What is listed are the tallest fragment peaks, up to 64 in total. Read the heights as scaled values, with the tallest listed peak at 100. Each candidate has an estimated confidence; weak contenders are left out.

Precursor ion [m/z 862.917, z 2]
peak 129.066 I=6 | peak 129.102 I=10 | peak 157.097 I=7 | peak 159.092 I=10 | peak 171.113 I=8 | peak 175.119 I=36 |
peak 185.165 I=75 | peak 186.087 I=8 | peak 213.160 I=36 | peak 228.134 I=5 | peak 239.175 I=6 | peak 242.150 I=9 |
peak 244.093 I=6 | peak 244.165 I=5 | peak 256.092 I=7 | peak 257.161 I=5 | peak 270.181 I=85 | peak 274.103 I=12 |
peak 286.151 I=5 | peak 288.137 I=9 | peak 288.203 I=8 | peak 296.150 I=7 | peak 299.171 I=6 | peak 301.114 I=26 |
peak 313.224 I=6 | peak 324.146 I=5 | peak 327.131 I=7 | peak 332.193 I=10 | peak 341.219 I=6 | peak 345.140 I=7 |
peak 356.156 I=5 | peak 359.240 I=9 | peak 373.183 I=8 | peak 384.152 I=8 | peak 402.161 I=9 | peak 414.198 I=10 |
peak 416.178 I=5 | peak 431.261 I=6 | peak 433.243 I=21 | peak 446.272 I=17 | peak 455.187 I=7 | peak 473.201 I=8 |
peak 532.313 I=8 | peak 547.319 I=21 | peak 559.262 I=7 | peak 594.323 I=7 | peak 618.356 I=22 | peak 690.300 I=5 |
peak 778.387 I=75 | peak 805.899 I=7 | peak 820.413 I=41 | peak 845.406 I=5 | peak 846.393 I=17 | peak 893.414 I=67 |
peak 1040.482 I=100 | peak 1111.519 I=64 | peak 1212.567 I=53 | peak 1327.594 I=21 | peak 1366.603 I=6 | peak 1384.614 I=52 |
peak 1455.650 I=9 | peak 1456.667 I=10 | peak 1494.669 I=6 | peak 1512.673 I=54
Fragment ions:
175.119  y1
288.203  y2
359.240  y3
446.272  y4
547.319  y5
618.356  y6
778.387  y7
893.414  y8
1040.482  y9
1111.519  y10
1212.567  y11
1327.594  y12
1384.614  y13
1455.650  y14
1512.673  y15
213.160  b2
270.181  b3
341.219  b4
1366.603  b14
1494.669  y15-H2O
185.165  a2
313.224  a4
129.066  internal GA
171.113  internal LG
186.087  internal GAG
242.150  internal LGA
244.093  internal AGD
256.092  internal GDT-H2O
274.103  internal GDT
299.171  internal LGAG
301.114  internal GAGD
345.140  internal AGDT
Best candidate: VLGAGDTAFDC(cam)ATSALR (0.99)
Modifications: carbamidomethylation on C11
Calculated monoisotopic mass: 1723.8199 Da
Matched intensity: 76%
Source protein: Dihydropyrimidine dehydrogenase [NADP(+)] (DPYD, Q12882)

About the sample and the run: The sample material stems from Homo sapiens. Experimental condition: clinical group: histologically normal; time: adult; material: CD4+ T cells; extract: basic reversed-phase peptide fractionation; method: basic reversed-phase fractionation, LTQ Orbitrap Elite; fraction: 22. Note that fragmentation was by HCD.